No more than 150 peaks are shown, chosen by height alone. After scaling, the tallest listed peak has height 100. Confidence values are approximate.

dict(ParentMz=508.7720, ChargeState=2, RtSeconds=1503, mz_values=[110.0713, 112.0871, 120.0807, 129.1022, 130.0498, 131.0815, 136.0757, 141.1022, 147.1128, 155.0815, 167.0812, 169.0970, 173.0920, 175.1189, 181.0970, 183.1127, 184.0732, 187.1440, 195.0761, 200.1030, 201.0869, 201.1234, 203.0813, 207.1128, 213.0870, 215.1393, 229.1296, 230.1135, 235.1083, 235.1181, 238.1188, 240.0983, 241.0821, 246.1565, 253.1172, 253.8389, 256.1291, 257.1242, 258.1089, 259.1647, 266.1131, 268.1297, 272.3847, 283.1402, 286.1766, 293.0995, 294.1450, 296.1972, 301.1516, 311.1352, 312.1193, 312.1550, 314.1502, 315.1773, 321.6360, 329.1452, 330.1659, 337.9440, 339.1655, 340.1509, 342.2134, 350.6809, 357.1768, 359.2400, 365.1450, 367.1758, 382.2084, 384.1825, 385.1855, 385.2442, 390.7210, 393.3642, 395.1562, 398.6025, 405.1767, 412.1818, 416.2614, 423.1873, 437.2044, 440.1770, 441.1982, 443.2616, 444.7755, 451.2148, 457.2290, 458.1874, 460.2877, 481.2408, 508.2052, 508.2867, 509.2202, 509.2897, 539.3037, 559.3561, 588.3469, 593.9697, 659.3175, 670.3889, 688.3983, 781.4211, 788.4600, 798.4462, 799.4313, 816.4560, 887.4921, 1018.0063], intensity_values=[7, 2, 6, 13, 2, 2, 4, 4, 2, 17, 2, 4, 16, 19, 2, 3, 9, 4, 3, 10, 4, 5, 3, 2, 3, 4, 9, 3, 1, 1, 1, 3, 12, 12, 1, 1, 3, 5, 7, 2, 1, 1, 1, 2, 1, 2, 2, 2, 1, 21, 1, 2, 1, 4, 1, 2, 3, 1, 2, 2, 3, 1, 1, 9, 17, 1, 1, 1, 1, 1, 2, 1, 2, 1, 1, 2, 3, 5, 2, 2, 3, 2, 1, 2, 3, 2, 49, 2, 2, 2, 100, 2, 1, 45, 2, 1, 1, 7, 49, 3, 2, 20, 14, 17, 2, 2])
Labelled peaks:
175.1189	y1 +R
246.1565	y2 +A
359.2400	y3 +I
460.2877	y4 +T
559.3561	y5 +V
688.3983	y6 +E
816.4560	y7 +Q
887.4921	y8 +A
201.0869	b2 +EA
329.1452	b3 +Q
458.1874	b4 +E
229.1296	y2-NH3
342.2134	y3-NH3
443.2616	y4-NH3
670.3889	y6-H2O
798.4462	y7-H2O
799.4313	y7-NH3
311.1352	b3-H2O
312.1193	b3-NH3
440.1770	b4-H2O
173.0920	a2
301.1516	a3
183.1127	internal-VT-H2O
187.1440	internal-TI-CO
200.1030	internal-AQ
201.1234	internal-VT
215.1393	internal-TI
230.1135	internal-QE-CO
240.0983	internal-QE-H2O
258.1089	internal-QE
286.1766	internal-TIA
312.1550	internal-EVT-H2O
330.1659	internal-EVT
339.1655	internal-QEV-H2O
357.1768	internal-QEV
385.2442	internal-VTIA
112.0871	imm R-NH3
Plausible peptides:
- EAQEVTIAR - 0.99
Elemental formula: C42H73N13O16 | Theoretical neutral mass: 1015.5298 Da | Share of listed intensity explained: 54% | Backbone bonds with an ion: 8 of 8 | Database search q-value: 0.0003 | Measured neutral mass: 1015.529 Da | Stretches of unproven order: none

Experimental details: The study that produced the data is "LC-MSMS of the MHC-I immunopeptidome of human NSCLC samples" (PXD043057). Source species: Homo sapiens. Sample details: material: lung tumor tissue; clinical group: non-small cell lung carcinoma; extract: MHC class I immunoprecipitation (W6/32), eluted peptides. There was no protease digestion in this experiment. Data acquired on orbitrap.